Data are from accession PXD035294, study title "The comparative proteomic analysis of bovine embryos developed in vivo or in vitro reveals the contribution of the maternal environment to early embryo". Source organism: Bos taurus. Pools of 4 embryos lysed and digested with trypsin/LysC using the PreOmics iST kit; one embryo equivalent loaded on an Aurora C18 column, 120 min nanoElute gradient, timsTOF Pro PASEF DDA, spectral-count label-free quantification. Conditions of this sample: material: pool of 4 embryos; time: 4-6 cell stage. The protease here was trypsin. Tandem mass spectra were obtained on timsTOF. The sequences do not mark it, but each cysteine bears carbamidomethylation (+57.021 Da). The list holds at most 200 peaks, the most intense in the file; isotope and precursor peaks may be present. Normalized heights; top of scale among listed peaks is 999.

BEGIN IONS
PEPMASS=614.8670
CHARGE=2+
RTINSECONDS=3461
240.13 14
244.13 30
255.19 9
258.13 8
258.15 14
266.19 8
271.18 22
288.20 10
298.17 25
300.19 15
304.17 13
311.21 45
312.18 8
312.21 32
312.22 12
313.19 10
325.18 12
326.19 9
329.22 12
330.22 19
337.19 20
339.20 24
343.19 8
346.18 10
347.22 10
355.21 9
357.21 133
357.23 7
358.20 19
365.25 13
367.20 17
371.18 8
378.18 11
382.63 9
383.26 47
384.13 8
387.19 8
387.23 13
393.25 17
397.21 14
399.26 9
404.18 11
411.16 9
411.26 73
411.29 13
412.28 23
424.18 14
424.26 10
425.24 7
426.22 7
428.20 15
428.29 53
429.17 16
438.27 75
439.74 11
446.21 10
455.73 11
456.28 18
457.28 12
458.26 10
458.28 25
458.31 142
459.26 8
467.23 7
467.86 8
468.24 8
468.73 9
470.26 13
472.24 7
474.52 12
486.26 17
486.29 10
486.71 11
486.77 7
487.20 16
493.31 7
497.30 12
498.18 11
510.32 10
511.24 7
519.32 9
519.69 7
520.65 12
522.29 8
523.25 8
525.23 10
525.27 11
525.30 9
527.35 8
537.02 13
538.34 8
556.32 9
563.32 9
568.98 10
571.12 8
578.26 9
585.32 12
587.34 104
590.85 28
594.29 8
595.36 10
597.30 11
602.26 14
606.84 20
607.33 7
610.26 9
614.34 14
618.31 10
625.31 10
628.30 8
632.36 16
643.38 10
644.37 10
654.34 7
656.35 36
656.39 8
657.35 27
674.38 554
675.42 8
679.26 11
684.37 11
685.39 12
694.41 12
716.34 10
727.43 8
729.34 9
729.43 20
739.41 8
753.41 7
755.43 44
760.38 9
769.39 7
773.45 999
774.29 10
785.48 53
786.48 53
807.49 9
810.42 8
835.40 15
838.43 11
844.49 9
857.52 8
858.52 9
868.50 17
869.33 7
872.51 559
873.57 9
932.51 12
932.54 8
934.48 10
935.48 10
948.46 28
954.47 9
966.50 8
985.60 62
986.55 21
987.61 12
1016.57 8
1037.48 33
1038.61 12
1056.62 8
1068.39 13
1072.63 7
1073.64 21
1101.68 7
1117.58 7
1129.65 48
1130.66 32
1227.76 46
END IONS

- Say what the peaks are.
  y4: 458.31
y5: 587.34
y6: 674.38
y7: 773.45
y7²⁺: 387.23
y8: 872.51
y9: 985.60
y9²⁺: 493.31
y10: 1072.63
y11: 1129.65
b4: 357.21
b5: 456.28
y7-H2O: 755.43
y11-H2O²⁺: 556.32
b5-H2O: 438.27
b8-H2O: 753.41
b9-H2O: 810.42
a4: 329.22
a5: 428.29
internal SLV: 300.19
internal SEGI: 387.19
internal SLVV: 399.26
y11 isotope: 1130.66

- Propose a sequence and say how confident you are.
  VGSLVVSEGIIR - almost certain

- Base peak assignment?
  Ion y7 is the peak at m/z 773.45: the last 7 residues (VSEGIIR), charge 1+.

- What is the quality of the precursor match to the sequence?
  The expected m/z is 614.8666, making the error +0.6 ppm.

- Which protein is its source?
  NLR family pyrin domain containing 8 (NLRP8, E1BL33), residues 744 to 755.